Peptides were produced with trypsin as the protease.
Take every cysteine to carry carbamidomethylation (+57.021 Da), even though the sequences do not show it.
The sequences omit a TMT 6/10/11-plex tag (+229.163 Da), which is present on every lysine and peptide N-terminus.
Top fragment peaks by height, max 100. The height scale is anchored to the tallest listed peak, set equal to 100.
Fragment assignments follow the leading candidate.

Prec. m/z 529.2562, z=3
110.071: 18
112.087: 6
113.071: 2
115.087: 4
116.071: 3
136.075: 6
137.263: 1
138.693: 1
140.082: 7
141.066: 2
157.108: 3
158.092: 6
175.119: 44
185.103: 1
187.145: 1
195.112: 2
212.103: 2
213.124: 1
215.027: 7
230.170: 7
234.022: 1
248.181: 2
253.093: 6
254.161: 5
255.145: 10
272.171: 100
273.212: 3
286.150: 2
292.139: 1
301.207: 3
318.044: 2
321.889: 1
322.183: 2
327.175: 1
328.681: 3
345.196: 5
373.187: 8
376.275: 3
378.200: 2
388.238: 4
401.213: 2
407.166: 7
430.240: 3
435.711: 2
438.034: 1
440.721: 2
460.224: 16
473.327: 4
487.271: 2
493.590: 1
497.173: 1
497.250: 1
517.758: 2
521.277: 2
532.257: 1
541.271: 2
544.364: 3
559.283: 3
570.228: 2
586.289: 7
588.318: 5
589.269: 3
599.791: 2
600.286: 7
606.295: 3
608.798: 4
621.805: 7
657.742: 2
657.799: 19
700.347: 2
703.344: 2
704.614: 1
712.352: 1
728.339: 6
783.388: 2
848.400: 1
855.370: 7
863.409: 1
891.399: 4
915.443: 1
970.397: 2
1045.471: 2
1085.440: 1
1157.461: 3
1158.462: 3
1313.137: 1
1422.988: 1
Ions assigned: 175.119 y1, 272.171 y2, 345.196 b1, 460.224 b2, 589.269 b3, 373.187 b4^2+, 600.286 b8^2+, 657.799 b9^2+, 157.108 y1-H2O, 158.092 y1-NH3, 254.161 y2-H2O, 255.145 y2-NH3, 728.339 b4-NH3, 891.399 b5-NH3, 1045.471 b7-NH3, 253.093 internal HD, 286.150 internal ER, 292.139 internal PGH, 407.166 internal PGHD, 110.071 immonium H, 112.087 immonium R-NH3, 136.075 immonium Y, 230.170 cleaved tag
First choice: DDERYPGHDPR, 99%
Formula: C64[13C]4H101N20[15N]O23; Calculated mass: 1584.7484 Da